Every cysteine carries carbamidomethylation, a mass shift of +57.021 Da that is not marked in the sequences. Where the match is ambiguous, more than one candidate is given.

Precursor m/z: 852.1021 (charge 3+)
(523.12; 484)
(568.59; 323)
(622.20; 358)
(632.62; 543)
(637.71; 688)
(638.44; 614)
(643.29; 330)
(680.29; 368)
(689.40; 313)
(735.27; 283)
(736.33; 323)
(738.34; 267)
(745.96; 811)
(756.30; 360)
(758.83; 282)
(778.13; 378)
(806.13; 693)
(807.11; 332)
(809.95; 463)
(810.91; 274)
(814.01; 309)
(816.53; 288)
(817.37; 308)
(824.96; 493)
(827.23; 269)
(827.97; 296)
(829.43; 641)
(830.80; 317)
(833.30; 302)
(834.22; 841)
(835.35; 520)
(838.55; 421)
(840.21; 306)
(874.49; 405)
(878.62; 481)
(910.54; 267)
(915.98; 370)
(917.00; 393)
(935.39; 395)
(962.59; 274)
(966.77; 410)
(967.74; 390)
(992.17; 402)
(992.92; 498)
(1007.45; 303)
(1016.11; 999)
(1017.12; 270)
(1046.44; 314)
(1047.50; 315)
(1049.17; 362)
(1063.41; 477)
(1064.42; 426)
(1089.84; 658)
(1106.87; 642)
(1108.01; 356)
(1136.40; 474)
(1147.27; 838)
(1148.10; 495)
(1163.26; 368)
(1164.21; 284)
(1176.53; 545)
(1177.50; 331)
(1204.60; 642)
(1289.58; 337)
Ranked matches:
1) NNIDKLEGDHQLIQEALVFDNK as its M+1 isotope	fairly confident
Molecular formula: C111H177N31O38
Intensity explained: 35%
Order taken from the database: K5-E7, G8-D9, F19-D20, N21-K22
Matched peaks:
mz,ion
1016.11,b18 2+
1147.27,b20 2+
745.96,b13 2+
1176.53,y10
632.62,b11 2+
523.12,y4
1063.41,y9
1136.40,b10
809.95,b14 2+
874.49,b15 2+
935.39,y8
778.13,y13 2+
1163.26,y20 2+
1049.17,y18 2+
622.20,y5
1289.58,y11
1177.50,y10 isotope
689.40,b12 2+
735.27,y6
827.23,b7
738.34,y19 3+

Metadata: Enzyme used for proteolysis: trypsin. Ion dissociation was performed by CID. Fragment tolerance: 0.5 m/z.